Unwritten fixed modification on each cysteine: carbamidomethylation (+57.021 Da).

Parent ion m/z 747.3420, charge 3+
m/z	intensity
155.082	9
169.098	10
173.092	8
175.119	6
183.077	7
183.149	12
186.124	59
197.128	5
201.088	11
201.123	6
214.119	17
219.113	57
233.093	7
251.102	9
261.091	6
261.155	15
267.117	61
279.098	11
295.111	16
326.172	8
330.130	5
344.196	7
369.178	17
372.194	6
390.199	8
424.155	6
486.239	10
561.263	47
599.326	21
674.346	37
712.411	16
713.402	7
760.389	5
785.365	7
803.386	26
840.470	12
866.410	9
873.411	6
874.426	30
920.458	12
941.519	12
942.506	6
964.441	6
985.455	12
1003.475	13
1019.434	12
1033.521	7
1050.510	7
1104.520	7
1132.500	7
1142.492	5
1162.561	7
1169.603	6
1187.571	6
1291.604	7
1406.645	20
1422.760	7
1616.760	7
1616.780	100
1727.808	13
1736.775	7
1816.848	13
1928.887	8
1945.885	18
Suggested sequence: YMEAEPIDEELCKEIEGGK (confident, 99%)
Modifications: only the fixed ones; Molecular formula: C95H150N22O36S2; Mass error: +0.8 ppm; Share of listed intensity explained: 42%; Backbone bonds with an ion: 11 of 18; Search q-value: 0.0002; Source protein: Elongation factor 2 (BJF96_g2398, A0A2J8CTE7); Precursor neutral mass: 2239.004 Da; Specificity: one end was not made by the enzyme
Fragment ions:
155.082	9	none
169.098	10	none
173.092	8	none
175.119	6	none
183.077	7	none
183.149	12	none
186.124	59	y2-H2O
197.128	5	none
201.088	11	none
201.123	6	none
214.119	17	none
219.113	57	none
233.093	7	none
251.102	9	none
261.091	6	none
261.155	15	y3
267.117	61	a2
279.098	11	none
295.111	16	b2
326.172	8	internal PID
330.130	5	internal EAE
344.196	7	none
369.178	17	none
372.194	6	y4-H2O
390.199	8	y4
424.155	6	b3
486.239	10	none
561.263	47	none
599.326	21	none
674.346	37	none
712.411	16	none
713.402	7	none
760.389	5	none
785.365	7	none
803.386	26	none
840.470	12	none
866.410	9	none
873.411	6	y15++
874.426	30	none
920.458	12	y8
941.519	12	none
942.506	6	none
964.441	6	y17-H2O++
985.455	12	none
1003.475	13	none
1019.434	12	none
1033.521	7	y9
1050.510	7	none
1104.520	7	none
1132.500	7	none
1142.492	5	none
1162.561	7	y10
1169.603	6	none
1187.571	6	none
1291.604	7	y11
1406.645	20	y12
1422.760	7	none
1616.760	7	none
1616.780	100	y14
1727.808	13	y15-H2O
1736.775	7	none
1816.848	13	y16
1928.887	8	y17-NH3
1945.885	18	y17

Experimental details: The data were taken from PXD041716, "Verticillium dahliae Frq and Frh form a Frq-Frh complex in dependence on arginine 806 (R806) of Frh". The analysed material came from Verticillium dahliae JR2. Sample conditions: strain: JR2; material: mycelium; medium: simulated xylem medium; time: 2 days; extract: GFP pull-down eluate. The peptides come from proteins digested with trypsin. Instrument used: Q Exactive HF. The software merged each recognised isotope cluster into one peak at charge 1.